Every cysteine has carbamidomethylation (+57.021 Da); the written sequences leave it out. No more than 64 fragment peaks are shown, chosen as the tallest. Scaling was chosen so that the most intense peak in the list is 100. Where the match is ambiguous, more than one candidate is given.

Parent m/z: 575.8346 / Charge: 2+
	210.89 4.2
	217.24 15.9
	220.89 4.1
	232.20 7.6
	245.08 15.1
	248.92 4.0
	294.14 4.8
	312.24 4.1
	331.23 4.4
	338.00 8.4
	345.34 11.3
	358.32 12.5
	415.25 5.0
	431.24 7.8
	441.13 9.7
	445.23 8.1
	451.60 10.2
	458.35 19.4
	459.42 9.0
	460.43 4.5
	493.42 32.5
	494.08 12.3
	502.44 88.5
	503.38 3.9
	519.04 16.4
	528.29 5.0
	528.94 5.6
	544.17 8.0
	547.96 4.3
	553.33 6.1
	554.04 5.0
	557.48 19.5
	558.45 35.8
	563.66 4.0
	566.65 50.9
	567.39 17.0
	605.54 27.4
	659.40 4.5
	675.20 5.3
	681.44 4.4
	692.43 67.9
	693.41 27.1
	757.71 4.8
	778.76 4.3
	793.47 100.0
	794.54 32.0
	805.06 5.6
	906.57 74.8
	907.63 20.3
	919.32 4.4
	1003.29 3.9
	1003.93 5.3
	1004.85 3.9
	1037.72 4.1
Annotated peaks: a2 = 217.24; y2 = 232.20; b2 = 245.08; y6-H2O^2 = 338.00; y3 = 345.34; b3 = 358.32; a4 = 431.24; y4 = 458.35; y9-H2O^2 = 493.42; y9^2 = 502.44; b5-H2O = 528.29; precursor-H2O^2 = 566.65; y5 = 605.54; y6 = 692.43; b6 = 693.41; y7 = 793.47; y7 13C = 794.54; y8 = 906.57; y8 13C = 907.63
Plausible peptides: {"FPLTSFILGR": "99%"}
Mods: none | Theoretical neutral mass: 1149.6546 Da | Mass error: +0.0 ppm | Measured neutral mass: 1149.655 Da | Order taken from the database: G9-R10

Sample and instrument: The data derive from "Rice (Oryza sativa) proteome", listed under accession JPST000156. Taxonomy: Oryza sativa. Digest: trypsin. MS instrument: LTQ Orbitrap. Expect fragment mass errors of up to 0.5 m/z.